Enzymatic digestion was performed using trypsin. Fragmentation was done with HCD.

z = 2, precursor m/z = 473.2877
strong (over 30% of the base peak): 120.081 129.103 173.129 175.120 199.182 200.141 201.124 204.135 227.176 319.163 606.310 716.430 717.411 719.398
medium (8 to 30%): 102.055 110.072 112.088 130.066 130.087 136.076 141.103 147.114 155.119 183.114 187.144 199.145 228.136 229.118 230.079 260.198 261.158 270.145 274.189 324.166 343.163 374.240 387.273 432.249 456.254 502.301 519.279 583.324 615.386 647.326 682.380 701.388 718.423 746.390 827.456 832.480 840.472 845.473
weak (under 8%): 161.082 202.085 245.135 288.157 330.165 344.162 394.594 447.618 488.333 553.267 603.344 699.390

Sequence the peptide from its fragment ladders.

The 2+ precursor ion, m/z 473.2877, has neutral mass 944.561 Da.

y ladder from the C-terminus, baseline water + proton = 19.018:
y1 147.114: +128.096 = K
y2 204.135: +57.021 = G
y3 319.163: +115.028 = maybe D
y4 432.249: +113.086 = L/I
y5 519.279: +87.030 = S
y6 606.310: +87.031 = S
y7 719.398: +113.088 = L/I
y8 832.480: +113.082 = L/I
From the last y ion to the intact peptide (MH+): 113.09 = L/I

That gives LLLSSL[115.028]GK; these steps do not settle the rest. Mass does not tell L from I, so L stands for either.

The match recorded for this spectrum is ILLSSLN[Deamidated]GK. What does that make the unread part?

N[Deamidated] weighs 115.027, for the gap of 115.028.
Total: 944.554 Da calculated, 944.561 Da from the precursor.

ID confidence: 0.99
Explained peaks:
129.103	y1-H2O
130.087	y1-NH3
147.114	y1
199.182	a2
204.135	y2
227.176	b2
270.145	internal-LSS-H2O
288.157	internal-LSS
319.163	y3
432.249	y4
519.279	y5
606.310	y6
701.388	y7-H2O
719.398	y7
832.480	y8